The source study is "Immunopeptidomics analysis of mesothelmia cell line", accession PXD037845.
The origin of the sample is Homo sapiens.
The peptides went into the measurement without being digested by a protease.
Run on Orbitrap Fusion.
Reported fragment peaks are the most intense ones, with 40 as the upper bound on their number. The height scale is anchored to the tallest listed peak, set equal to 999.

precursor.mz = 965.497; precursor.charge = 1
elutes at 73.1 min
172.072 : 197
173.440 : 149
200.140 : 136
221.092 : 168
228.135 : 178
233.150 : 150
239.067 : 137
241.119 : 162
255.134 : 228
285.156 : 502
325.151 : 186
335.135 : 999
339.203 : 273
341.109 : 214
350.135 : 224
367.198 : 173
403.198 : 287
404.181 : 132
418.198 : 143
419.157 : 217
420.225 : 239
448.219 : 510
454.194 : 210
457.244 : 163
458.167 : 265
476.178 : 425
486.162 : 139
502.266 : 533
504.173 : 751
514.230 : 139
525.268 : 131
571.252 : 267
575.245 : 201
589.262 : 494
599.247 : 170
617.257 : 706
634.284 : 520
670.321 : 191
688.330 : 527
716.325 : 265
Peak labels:
y2 233.150
GNL internal 285.156
YGN internal 335.135
b3 350.135
YGNL internal 448.219
b5-NH3 504.173
b6-NH3 617.257
b6 634.284
b7-NH3 716.325
Plausible peptides: {"GEYGNLVTI": "90%"}
PTMs: none; Molecular formula: C43H68N10O15; Calculated monoisotopic mass: 964.4866 Da; Bond coverage: 3 of 8; From protein: Serine-protein kinase ATM (ATM, Q13315); Position in protein: 2675-2683; Protein's organism: Homo sapiens; Measured neutral mass: 964.490 Da